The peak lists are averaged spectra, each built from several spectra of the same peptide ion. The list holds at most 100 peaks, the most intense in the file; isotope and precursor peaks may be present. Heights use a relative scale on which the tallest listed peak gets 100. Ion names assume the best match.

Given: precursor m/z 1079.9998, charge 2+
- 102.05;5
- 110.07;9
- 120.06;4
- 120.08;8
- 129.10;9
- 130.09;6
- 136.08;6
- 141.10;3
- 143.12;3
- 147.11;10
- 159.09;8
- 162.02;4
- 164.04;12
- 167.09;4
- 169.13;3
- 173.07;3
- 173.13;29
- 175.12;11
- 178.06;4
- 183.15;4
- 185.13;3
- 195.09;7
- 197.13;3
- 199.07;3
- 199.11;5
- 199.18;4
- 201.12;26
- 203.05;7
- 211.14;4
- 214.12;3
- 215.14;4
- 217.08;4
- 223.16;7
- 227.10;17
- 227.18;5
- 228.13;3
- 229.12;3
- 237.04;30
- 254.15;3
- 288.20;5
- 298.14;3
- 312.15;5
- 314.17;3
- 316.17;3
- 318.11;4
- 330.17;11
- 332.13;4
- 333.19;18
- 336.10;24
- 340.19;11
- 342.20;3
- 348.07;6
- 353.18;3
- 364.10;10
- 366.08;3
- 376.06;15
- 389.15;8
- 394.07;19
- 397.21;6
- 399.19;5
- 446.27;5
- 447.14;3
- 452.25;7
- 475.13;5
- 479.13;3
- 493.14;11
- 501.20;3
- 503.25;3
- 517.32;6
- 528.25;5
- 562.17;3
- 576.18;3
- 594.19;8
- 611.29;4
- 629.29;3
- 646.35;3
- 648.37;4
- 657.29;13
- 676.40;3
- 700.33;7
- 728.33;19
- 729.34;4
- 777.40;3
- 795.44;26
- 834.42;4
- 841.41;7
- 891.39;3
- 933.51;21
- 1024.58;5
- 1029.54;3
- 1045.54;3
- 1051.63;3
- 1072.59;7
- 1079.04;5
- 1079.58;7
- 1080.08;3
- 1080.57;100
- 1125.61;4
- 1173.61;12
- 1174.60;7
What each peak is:
173.13	a2
201.12	b2
333.19	y2
657.29	int(PELGME)
1173.61	y10
330.17	b3
340.19	int(PEL)
147.11	y1
129.10	y1-18
159.09	imm. W
389.15	int(GMEA)
1174.60	y10 13C
517.32	y4
130.09	y1-17
397.21	int(PELG)
136.08	imm. Y
102.05	imm. E
528.25	int(PELGM)
312.15	b3-18
446.27	y3
332.13	int(MEA)
834.42	y7
318.11	int(GME)
316.17	y2-17
777.40	y6
646.35	y5
314.17	int(EAI)
503.25	int(YPEL)
Assignment: SLEC(+162.05)VEYPELGMEAIWK [very high]
Modifications: a hexose on C4 | Bond coverage: 10 of 16 | Taxon: Escherichia coli

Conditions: Organism of origin: Escherichia coli. The fragmentation method was HCD.